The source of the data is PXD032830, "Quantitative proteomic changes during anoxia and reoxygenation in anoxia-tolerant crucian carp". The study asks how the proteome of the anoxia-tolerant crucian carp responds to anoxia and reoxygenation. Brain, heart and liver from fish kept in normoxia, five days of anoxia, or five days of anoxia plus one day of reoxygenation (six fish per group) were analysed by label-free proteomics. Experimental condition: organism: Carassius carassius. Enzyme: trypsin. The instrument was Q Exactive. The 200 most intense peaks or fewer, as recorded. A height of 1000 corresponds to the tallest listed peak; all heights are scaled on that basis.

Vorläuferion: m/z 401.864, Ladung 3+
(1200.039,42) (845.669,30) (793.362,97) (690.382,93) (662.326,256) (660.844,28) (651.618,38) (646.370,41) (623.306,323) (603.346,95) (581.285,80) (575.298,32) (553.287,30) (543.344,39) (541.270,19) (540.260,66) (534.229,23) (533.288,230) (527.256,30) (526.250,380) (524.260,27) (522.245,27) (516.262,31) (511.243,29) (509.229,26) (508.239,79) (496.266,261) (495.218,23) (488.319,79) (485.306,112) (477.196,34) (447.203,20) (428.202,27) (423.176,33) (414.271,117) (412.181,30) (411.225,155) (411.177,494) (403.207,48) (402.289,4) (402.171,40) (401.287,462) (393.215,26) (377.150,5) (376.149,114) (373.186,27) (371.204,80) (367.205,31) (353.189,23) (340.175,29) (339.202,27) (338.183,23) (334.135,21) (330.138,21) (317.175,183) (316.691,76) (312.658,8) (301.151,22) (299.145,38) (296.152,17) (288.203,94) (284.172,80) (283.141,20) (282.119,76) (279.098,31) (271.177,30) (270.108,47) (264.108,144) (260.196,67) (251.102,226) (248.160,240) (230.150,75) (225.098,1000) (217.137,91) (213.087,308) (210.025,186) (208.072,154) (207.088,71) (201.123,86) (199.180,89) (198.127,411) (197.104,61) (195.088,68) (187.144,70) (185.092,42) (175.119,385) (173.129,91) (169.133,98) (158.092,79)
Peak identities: 248.16 (y2 +TK); 411.23 (y3 +Y); 526.25 (y4 +D); 623.31 (y5 +P); 225.10 (b2 +SH); 411.18 (b3 +W); 524.26 (b4 +L); 581.29 (b5 +G); 793.36 (b7 +PD); 230.15 (y2-H2O); 393.22 (y3-H2O); 508.24 (y4-H2O); 509.23 (y4-NH3); 207.09 (b2-H2O); 197.10 (a2); 496.27 (a4); 553.29 (a5); 270.11 (GPD internal); 376.15 (PDY internal); 477.20 (PDYT internal); 377.15 (PDY internal isotope); 412.18 (b3 isotope); 527.26 (y4 isotope)
Best candidate: SHWLGPDYTK (secure, 99%)
Formula: C56H78N14O16; Matched intensity: 40%; Bond coverage: 7 of 9; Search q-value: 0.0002; Observed mass: 1202.570 Da